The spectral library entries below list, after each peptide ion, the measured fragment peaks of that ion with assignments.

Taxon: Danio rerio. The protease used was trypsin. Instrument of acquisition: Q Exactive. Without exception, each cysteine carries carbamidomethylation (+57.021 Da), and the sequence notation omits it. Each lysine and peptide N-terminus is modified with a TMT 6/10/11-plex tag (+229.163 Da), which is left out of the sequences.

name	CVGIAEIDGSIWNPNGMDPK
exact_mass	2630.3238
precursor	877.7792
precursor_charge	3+
| m/z | Abundance | Annotation |
| :-: | :-: | :-: |
| 1345.710 | 21 |  |
| 1231.618 | 81 | b10 |
| 1213.612 | 132 | b10-H2O |
| 1144.590 | 24 | b9 |
| 1087.568 | 76 | b8 |
| 988.502 | 28 |  |
| 987.517 | 99 | y7 |
| 972.537 | 59 | b7 |
| 970.490 | 29 | y7-NH3 |
| 859.454 | 283 | b6 |
| 831.460 | 27 | a6 |
| 776.419 | 50 | y5 |
| 730.414 | 170 | b5 |
| 659.375 | 230 | b4 |
| 631.379 | 19 | a4 |
| 546.292 | 162 | b3 |
| 515.191 | 19 | int(PNGMD) |
| 489.271 | 67 | b2 |
| 473.329 | 999 | y2 |
| 472.325 | 26 |  |
| 461.276 | 31 | a2 |
| 430.231 | 27 |  |
| 390.201 | 85 | b1 |
| 376.276 | 117 | y1 |
| 284.104 | 22 |  |
| 242.078 | 19 |  |
| 230.170 | 148 | intact tag |
| 212.103 | 22 | int(NP) |
| 201.087 | 19 | int(AE) |
| 159.092 | 158 | imm W |
| 148.312 | 16 |  |
Estimated probability: 99%